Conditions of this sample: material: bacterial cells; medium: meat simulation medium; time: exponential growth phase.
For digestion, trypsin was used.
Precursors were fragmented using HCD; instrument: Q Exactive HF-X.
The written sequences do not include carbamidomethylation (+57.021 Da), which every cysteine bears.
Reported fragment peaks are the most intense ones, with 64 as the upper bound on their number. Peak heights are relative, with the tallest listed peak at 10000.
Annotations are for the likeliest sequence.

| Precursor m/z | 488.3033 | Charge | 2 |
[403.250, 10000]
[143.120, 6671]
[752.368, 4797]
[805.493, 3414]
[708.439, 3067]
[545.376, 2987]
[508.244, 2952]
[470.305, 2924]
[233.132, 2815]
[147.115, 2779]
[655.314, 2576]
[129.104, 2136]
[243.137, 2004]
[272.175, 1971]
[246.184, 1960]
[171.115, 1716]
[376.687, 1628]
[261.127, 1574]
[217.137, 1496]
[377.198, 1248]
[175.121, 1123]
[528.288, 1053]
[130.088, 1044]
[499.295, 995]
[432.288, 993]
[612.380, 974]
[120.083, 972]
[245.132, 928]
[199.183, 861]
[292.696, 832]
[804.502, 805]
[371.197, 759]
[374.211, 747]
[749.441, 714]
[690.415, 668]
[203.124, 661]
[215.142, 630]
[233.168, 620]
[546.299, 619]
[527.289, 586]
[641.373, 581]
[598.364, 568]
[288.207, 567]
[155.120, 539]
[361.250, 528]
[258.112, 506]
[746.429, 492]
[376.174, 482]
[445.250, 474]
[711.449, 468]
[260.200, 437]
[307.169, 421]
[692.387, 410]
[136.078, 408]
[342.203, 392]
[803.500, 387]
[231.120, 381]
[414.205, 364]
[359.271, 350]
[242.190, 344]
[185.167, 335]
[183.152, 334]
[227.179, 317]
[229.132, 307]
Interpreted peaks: 403.250 [y7^2+], 143.120 [a2], 805.493 [y7], 708.439 [y6], 545.376 [y5], 147.115 [y1], 129.104 [y1-H2O], 171.115 [b2], 130.088 [y1-NH3], 432.288 [y4], 374.211 [IPY internal], 546.299 [PYLAT internal], 361.250 [y3], 445.250 [PYLA internal], 260.200 [y2], 136.078 [imm. Y], 242.190 [y2-H2O]
Top candidate: GIPYLATIK
Match confidence: 0.99
Monoisotopic mass: 974.5801 Da; Precursor error: +12.3 ppm; Cleavages seen: 7 of 8; Order not shown by the fragments: G1-I2